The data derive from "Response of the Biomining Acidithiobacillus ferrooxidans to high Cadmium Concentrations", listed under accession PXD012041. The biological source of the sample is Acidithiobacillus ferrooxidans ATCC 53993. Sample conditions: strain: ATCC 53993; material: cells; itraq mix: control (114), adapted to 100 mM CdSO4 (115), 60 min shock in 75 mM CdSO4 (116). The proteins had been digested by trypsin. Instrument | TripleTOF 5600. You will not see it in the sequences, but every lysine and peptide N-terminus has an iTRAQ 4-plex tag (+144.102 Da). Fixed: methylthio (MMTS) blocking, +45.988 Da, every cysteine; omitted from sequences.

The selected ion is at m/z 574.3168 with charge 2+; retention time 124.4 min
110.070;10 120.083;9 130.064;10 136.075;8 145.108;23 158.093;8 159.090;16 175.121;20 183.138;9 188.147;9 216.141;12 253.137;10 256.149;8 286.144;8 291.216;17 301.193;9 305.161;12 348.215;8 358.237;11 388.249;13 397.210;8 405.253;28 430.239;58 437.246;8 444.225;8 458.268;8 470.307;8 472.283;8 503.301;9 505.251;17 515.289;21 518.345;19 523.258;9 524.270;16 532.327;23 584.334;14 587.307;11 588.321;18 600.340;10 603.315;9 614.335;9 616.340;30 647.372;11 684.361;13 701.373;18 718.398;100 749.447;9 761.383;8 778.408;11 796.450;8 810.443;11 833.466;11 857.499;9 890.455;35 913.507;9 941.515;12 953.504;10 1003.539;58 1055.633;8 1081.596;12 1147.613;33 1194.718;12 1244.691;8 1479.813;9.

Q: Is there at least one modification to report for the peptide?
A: No, there is none to report.

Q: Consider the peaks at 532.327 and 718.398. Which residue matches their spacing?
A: The two peaks differ by 186.071; this matches tryptophan (W), residue mass 186.079.

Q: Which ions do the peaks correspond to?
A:
- 120.083: F immonium
- 158.093: y1-NH3
- 159.090: W immonium
- 175.121: y1
- 305.161: y2-NH3
- 430.239: b3
- 515.289: y4-NH3
- 532.327: y4
- 701.373: y5-NH3
- 718.398: y5
- 890.455: y7

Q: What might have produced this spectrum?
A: LGDWPLFR
Match confidence: 0.95